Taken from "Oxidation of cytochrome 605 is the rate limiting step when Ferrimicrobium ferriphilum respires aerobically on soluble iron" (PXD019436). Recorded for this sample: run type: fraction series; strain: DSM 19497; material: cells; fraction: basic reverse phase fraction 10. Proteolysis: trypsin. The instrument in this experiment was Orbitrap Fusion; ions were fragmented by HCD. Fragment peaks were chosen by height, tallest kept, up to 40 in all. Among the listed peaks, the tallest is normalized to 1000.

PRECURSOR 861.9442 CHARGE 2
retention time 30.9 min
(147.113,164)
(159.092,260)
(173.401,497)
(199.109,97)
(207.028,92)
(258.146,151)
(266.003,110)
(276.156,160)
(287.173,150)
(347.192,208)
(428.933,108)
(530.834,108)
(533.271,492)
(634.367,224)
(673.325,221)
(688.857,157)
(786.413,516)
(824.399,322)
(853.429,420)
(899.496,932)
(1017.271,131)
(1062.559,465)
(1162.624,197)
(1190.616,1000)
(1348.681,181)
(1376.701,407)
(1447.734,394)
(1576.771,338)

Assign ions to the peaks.
147.113 = y1 | 159.092 = W immonium | 258.146 = y2-H2O | 276.156 = y2 | 347.192 = y3 | 533.271 = y4 | 673.325 = b7 | 688.857 = b12²⁺ | 786.413 = b8 | 824.399 = y6 | 853.429 = prec-NH3²⁺ | 899.496 = b9 | 1062.559 = b10 | 1162.624 = a11 | 1190.616 = b11 | 1376.701 = b12 | 1447.734 = b13 | 1576.771 = b14

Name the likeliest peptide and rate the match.
  RSAESAAIIYQWAEK, near certain